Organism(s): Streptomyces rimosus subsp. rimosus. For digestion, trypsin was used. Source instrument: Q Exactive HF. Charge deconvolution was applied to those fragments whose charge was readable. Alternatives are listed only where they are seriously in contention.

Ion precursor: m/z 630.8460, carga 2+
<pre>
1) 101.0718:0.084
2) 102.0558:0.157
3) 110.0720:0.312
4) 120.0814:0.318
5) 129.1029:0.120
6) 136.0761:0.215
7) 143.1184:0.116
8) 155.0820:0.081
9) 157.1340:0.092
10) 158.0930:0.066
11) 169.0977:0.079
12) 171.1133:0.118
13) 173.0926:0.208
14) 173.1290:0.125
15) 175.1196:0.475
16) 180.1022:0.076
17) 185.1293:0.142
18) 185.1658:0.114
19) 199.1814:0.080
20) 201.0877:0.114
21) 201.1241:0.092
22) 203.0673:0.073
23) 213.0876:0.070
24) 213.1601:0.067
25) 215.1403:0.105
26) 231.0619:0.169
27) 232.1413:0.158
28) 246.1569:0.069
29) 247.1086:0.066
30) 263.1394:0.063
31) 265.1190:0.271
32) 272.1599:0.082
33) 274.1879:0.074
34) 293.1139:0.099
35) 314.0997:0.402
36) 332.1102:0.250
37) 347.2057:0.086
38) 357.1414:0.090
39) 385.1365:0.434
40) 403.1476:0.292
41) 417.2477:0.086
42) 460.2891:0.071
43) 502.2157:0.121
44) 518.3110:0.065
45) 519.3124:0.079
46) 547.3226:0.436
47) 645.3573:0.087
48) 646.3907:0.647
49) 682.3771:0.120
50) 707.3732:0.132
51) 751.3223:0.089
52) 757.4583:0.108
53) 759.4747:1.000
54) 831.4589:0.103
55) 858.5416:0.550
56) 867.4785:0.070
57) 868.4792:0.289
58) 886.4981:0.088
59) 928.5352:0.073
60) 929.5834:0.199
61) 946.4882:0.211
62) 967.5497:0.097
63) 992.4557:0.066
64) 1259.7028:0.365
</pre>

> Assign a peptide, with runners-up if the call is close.
DDTAVLVSLTAR
Assignment confidence: almost certain, 99%
Other candidates: none close

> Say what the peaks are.
y1 175.1196
y2 246.1569
y3 347.2057
y4 460.2891
y5 547.3226
y6 646.3907
y7 759.4747
y8 858.5416
y9 929.5834
b2 231.0619
b3 332.1102
b4 403.1476
b5 502.2157
y1-NH3 158.0930
b3-H2O 314.0997
b4-H2O 385.1365
a2 203.0673
int. AV-CO 143.1184
int. TA-H2O 155.0820
int. AV 171.1133
int. TA 173.0926
int. SL-CO 173.1290
int. VL-CO 185.1658
int. SL 201.1241
int. VL 213.1601
int. LT 215.1403
int. TAV 272.1599

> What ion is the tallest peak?
That peak, m/z 759.4747, is y7: the last 7 residues (LVSLTAR), charge 1+.

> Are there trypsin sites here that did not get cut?
None present.

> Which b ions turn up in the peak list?
b2, b3, b4 and b5.

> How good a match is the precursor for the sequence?
theoretical_mz=630.8433; error=+4.2 ppm.